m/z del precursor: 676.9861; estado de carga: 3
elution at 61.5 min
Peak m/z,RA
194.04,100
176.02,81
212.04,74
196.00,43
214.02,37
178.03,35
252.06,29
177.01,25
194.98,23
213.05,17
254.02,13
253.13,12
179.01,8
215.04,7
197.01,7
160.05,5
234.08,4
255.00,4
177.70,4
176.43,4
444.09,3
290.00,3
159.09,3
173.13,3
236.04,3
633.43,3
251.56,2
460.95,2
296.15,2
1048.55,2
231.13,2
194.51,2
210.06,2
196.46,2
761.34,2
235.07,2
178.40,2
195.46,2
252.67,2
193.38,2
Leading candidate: TVC[Carbamidomethyl]YITGWGETQGTSGVGR
Match probability: 60%
Lower-ranked matches: none close
Fragment matches: 159.09 immonium W, 173.13 a2, 214.02 y2-H2O, 633.43 y7, 1048.55 y11

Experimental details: Digestion of the proteins employed trypsin. Which fragmentation method? HCD. Fragment m/z values are accurate only to about 0.5.